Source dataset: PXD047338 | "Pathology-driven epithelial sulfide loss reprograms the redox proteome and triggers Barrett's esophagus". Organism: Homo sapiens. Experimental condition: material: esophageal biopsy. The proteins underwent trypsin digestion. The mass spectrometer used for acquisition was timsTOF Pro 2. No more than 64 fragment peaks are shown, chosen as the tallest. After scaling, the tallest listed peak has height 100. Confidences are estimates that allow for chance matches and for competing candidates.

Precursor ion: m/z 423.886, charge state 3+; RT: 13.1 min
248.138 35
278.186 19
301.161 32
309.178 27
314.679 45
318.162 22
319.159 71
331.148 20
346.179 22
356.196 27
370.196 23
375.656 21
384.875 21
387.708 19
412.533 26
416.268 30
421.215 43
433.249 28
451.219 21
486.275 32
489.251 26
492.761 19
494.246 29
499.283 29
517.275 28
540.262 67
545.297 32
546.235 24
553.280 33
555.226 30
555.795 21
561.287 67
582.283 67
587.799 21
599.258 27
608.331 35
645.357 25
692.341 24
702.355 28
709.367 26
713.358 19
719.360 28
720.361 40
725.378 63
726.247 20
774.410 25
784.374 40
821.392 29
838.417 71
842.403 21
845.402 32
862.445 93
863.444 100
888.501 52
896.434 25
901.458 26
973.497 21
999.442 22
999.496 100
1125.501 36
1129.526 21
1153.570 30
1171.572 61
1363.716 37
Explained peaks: 319.159: y3, 561.287: y5, 719.360: y7, 608.331: b5, 709.367: b6, 838.417: b7, 692.341: b6-NH3, 346.179: b6-H2O²⁺, 774.410: b7-CH4SO, 821.392: b7-NH3, 553.280: b10-H2O²⁺
ID: KKFM[Oxidation]GTELN[Deamidated]GK
Confidence in the match: 80%
Precursor neutral mass: 1268.636 Da